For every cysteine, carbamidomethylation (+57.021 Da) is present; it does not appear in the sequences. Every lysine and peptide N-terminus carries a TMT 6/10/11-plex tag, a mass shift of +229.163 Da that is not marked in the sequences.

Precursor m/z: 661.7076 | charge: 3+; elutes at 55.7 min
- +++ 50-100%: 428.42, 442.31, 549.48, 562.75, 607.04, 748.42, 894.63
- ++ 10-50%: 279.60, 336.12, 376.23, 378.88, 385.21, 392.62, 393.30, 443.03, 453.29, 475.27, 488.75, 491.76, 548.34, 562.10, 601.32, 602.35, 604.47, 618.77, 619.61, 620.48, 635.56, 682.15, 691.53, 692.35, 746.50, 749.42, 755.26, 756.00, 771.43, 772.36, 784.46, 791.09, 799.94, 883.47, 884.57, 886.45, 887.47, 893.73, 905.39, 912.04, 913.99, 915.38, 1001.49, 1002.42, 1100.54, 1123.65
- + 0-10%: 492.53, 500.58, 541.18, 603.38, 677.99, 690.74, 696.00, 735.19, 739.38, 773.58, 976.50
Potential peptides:
- RGDLLVVDDGISEPLR [confident]
PTMs: only the fixed ones
Molecular formula: C83[13C]4H148N23[15N]O28
Monoisotopic mass: 1982.0999 Da
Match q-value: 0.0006
From protein: serine C-palmitoyltransferase (PECAL_2P16090, A0A8J2SDQ8)
Location: 240-255
Fragment ions:
y3: 385.21
y5: 601.32
y7: 771.43
y8: 886.45
y9: 1001.49
y10: 1100.54
b3(2+): 279.60
b5: 784.46
b6: 883.47
b6(2+): 442.31
b8(2+): 549.48
b9(2+): 607.04
b10(2+): 635.56
b11(2+): 692.35
b15(2+): 905.39
y5 iso1: 602.35
y7 iso1: 772.36
b6 iso1: 884.57
y8 iso1: 887.47
y9 iso1: 1002.42

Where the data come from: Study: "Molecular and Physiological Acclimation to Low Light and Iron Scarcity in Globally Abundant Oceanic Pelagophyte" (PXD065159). Source species: Pelagomonas calceolata. Sample details: strain: CCMP1756; material: cells; medium: Aquil synthetic seawater; mixed conditions: iron replete, deplete and resupply at high and low light, day and night, plus pooled reference; fraction: 4. The sample was digested using trypsin. Setup: LTQ Orbitrap Velos, CID. Fragments were measured at unit resolution, so match them within 0.5 m/z.